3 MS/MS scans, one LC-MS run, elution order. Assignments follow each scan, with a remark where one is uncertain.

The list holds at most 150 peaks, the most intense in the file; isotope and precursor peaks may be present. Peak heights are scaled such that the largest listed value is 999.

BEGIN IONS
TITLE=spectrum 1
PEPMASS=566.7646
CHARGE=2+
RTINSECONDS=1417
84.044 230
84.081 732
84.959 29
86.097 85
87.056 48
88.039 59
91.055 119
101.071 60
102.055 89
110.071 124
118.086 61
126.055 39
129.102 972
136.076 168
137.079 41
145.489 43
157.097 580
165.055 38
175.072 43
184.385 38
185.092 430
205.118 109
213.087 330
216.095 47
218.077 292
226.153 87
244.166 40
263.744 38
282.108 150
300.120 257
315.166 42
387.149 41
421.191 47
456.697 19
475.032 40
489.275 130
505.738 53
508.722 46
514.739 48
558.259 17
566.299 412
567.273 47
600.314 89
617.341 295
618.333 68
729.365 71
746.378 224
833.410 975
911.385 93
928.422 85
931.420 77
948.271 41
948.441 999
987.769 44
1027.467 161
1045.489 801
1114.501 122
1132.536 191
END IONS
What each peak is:
118.086: y1+
205.118: y2+
489.275: y4+
617.341: y5+
746.378: y6+
833.410: y7+
948.441: y8+
1045.489: y9+
185.092: b2+
300.120: b3+
387.149: b4+
928.422: b8+
315.166: y3-H2O+
600.314: y5-NH3+
931.420: y8-NH3+
1027.467: y9-H2O+
514.739: y9-NH3++
282.108: b3-H2O+
911.385: b8-NH3+
157.097: a2+
558.259: parent-NH3++
213.087: PD internal
84.044: imm(E-H2O)
88.039: imm(D)
101.071: imm(Q)
102.055: imm(E)
Top hit: SPDSEQRQSV - 99%
Formula: C44H73N15O20 | Precursor mass error: -0.9 ppm | Taxon: Homo sapiens | Order taken from the database: R7-Q8

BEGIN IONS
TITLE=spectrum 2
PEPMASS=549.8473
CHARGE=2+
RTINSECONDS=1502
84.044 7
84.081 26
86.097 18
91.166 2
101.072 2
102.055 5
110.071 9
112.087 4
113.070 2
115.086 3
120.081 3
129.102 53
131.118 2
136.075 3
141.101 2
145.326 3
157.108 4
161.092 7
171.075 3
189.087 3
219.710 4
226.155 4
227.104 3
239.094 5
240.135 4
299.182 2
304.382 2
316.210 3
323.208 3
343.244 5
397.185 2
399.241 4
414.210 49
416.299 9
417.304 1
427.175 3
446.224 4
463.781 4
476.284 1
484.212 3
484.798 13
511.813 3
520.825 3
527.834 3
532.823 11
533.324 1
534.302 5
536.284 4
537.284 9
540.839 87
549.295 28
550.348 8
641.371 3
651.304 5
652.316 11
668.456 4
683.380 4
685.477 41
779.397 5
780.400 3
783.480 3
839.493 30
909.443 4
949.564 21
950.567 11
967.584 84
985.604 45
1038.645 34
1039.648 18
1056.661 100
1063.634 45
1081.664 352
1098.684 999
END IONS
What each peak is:
416.299: y3+
685.477: y5+
343.244: y5++
299.182: b3+
414.210: b4+
839.493: b7+
967.584: b8+
668.456: y5-NH3+
783.480: y6-NH3+
397.185: b4-NH3+
949.564: b8-H2O+
540.839: parent-H2O++
1098.684: parent+
84.081: imm(K-NH3)
86.097: imm(L/I)
112.087: imm(R-NH3)
417.304: y3+ iso1
950.567: b8-H2O+ iso1
Top hit: RAADIRRKL - 90%
Formula: C46H87N19O12 | Precursor mass error: +1.7 ppm | Taxon: Homo sapiens | Order taken from the database: R1-A3, I5-R6

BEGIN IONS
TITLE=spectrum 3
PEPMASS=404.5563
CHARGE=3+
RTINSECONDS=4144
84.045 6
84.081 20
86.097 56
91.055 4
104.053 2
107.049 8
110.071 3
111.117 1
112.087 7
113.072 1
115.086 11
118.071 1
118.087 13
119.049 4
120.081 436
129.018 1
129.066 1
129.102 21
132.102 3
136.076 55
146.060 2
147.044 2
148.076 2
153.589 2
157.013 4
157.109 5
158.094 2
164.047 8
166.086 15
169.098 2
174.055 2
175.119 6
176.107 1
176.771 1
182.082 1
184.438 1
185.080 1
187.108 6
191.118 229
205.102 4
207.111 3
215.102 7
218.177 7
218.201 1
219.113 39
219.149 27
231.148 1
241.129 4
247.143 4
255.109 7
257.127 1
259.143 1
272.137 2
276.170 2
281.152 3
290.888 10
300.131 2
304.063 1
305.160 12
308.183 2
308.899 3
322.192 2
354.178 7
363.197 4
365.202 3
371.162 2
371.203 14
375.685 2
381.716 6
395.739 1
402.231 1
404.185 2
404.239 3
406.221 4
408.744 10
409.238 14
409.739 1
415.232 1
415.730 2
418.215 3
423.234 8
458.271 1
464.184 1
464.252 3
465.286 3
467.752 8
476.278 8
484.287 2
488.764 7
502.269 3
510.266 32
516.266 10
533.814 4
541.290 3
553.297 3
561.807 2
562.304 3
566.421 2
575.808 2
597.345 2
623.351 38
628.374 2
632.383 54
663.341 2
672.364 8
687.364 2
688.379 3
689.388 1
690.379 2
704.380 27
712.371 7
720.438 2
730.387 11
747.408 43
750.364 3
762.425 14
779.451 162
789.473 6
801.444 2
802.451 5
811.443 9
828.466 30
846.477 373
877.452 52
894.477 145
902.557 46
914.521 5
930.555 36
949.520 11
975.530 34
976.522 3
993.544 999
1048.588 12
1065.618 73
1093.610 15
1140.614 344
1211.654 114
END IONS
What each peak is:
132.102: y1+
690.379: y6+
1140.614: y9+
219.113: b2+
305.160: b5++
993.544: b8+
672.364: y6-H2O+
976.522: y8-NH3+
488.764: y8-NH3++
561.807: y9-H2O++
562.304: y9-NH3++
975.530: b8-H2O+
191.118: a2+
1211.654: parent+
86.097: imm(L/I)
112.087: imm(R-NH3)
120.081: imm(F)
Top hit: AFRFSDLRSL - 75%

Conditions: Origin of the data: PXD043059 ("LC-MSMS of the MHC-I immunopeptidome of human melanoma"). Sampled organism(s): Homo sapiens. Sample conditions: extract: MHC class I immunoprecipitated peptides. These peptides were analyzed without prior protease digestion. The mass spectrometer was orbitrap.